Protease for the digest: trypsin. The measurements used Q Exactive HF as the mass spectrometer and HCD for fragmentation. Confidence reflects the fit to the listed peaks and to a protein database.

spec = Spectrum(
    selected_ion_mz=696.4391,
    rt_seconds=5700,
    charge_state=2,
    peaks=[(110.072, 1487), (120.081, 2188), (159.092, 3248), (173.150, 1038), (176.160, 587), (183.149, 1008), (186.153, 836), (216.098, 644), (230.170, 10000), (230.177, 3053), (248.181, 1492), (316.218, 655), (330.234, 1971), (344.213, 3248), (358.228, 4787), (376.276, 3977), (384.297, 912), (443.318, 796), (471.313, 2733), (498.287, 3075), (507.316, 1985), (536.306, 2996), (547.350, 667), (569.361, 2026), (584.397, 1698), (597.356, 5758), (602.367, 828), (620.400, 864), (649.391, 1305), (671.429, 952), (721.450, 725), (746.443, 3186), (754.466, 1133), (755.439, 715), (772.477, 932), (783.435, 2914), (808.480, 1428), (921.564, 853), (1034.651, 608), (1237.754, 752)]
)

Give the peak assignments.
376.276 is y(1) +K[TMT6plex], 507.316 is y(2) +M, 620.400 is y(3) +I, 721.450 is y(4) +T, 808.480 is y(5) +S, 921.564 is y(6) +L, 1034.651 is y(7) +L, 358.228 is b(1) +[TMT6plex]-Q, 471.313 is b(2) +L, 584.397 is b(3) +L, 671.429 is b(4) +S, 772.477 is b(5) +T, 754.466 is b(5)-H2O, 330.234 is a(1), 443.318 is a(2), 230.170 is whole tag

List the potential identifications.
#1 [TMT6plex]-QLLSTIMK[TMT6plex] | near certain

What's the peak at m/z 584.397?
m/z 584.397 represents b(3), namely the first 3 residues (QLL), charge 1+.

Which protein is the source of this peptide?
Nucleolar protein 11 (NOL11, Q9H8H0), residues 400 to 407.

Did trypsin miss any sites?
No site was missed.